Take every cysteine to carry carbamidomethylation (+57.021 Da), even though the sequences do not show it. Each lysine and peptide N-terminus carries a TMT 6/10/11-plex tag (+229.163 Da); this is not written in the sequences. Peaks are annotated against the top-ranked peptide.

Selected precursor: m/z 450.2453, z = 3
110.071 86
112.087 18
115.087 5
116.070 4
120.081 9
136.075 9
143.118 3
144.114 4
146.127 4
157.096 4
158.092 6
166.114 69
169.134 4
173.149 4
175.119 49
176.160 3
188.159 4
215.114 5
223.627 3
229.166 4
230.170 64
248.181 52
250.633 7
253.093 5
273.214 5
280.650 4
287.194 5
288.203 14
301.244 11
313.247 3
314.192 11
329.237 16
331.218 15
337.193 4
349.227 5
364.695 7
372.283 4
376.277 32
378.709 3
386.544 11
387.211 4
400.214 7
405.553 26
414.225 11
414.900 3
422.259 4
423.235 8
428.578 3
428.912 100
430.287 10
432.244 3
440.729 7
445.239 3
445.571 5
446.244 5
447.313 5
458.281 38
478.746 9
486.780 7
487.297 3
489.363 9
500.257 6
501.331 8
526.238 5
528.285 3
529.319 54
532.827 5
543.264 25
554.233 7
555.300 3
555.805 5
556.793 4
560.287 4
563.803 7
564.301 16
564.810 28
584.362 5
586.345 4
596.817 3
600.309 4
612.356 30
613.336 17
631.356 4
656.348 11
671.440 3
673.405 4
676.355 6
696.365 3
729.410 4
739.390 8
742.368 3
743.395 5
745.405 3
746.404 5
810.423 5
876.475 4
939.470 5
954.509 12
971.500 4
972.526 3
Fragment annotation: 175.119 y1, 331.218 y2, 166.114 y2++, 446.244 y3, 223.627 y3++, 560.287 y4, 280.650 y4++, 337.193 y5++, 329.237 b1, 458.281 b2, 529.319 b3, 676.355 b4, 158.092 y1-NH3, 314.192 y2-NH3, 215.114 y3-NH3++, 543.264 y4-NH3, 656.348 y5-NH3, 612.356 b4-CH4SO, 954.509 b7-CH4SO, 301.244 a1, 430.287 a2, 501.331 a3, 428.912 parent-CH4SO+++, 112.087 immonium R-NH3, 230.170 whole tag
Top candidate: VEAM(ox)LNDRR, 99%
Mods: oxidation on M4 | Molecular formula: C52[13C]4H98N17[15N]O18S | Calculated monoisotopic mass: 1347.7132 Da | Matched intensity: 49% | Bonds covered: 8 of 8 | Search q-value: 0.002 | Precursor neutral mass: 1347.714 Da | Order not fixed by the main ion series: none

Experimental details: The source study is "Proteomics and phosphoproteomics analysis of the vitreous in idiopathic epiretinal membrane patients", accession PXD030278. Material from Homo sapiens was analysed. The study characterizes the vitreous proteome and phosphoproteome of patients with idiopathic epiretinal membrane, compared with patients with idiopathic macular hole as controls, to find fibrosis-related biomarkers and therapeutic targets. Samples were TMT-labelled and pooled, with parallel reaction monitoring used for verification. The protease here was trypsin. Fragmentation: HCD; instrument: Orbitrap Exploris 480.